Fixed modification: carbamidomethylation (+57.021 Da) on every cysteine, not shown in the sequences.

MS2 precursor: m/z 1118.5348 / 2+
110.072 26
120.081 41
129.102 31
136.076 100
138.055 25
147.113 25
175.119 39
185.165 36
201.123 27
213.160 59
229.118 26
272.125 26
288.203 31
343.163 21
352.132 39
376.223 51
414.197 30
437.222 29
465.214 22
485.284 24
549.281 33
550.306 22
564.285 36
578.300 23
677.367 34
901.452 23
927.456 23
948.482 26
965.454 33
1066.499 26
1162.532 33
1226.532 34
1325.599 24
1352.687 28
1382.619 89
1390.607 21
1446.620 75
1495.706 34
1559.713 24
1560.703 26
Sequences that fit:
1) LVYMGLLGYCTGLMDNM[Oxidation]LR	85%
2) LVYMGLLGYCTGLM[Oxidation]DNMLR	10%
PTMs: oxidation on M17
Elemental formula: C97H158N24O28S4
Monoisotopic mass: 2235.0560 Da
Cleavages seen: 11 of 18
Species: Mus musculus
Measured neutral mass: 2235.055 Da
Order taken from the database: L1-V2, M4-G5, G8-Y9, G12-D15, N16-M17
Marked peaks, taking the likeliest candidate: 175.119 y1, 288.203 y2, 549.281 y4, 965.454 y8, 1066.499 y9, 1226.532 y10, 1446.620 y12, 1559.713 y13, 213.160 b2, 376.223 b3, 564.285 b5, 677.367 b6, 485.284 y4-CH4SO, 901.452 y8-CH4SO, 1162.532 y10-CH4SO, 1325.599 y11-CH4SO, 1382.619 y12-CH4SO, 1495.706 y13-CH4SO, 185.165 a2, 352.132 internal YMG, 465.214 internal YMGL, 136.076 imm Y, 1560.703 y13 iso1

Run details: Sampled organism(s): Mus musculus. Experimental condition: genotype: wild type; material: skeletal muscle; extract: integral membrane fraction (carbonate-extracted); time: adult. Digestion enzyme: trypsin.